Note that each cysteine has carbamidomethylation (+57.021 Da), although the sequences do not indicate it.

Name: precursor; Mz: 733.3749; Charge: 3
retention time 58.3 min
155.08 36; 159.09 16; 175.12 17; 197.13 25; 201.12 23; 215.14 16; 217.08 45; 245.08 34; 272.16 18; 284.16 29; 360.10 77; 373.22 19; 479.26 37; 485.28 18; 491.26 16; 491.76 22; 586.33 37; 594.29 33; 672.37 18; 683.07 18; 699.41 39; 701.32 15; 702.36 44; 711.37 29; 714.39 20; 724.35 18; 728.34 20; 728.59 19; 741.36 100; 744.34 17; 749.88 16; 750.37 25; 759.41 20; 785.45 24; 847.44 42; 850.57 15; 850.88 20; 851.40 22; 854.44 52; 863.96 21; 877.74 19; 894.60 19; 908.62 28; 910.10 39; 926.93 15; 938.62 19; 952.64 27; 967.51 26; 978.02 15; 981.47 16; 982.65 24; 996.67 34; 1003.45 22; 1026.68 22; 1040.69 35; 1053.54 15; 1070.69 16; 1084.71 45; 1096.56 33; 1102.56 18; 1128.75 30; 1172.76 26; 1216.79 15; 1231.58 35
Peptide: DEDISPFKAVELLFDFNAK, 0.90
Mods: none | Molecular formula: C102H152N22O32 | Monoisotopic mass: 2197.0943 Da | Precursor error: +3.9 ppm | Explained intensity: 31% | Bonds covered: 8 of 18 | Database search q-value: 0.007
Peak annotations:
201.12  y2-NH3
217.08  a2
245.08  b2
360.10  b3
373.22  internal PFK
479.26  y4
594.29  y5
672.37  internal PFKAVE
741.36  y6
854.44  y7
967.51  y8
1096.56  y9
1231.58  b11

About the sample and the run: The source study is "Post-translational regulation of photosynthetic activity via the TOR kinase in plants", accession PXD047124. The biological source of the sample is Nicotiana benthamiana. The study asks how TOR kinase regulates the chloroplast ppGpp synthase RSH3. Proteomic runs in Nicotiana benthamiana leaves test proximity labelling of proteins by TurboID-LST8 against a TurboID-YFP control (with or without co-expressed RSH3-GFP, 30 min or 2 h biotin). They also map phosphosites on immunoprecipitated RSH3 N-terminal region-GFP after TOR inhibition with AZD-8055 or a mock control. The sample: material: leaf; treatment: vehicle (DMSO). The protease here was trypsin. Precursors were fragmented using HCD; instrument: Q Exactive.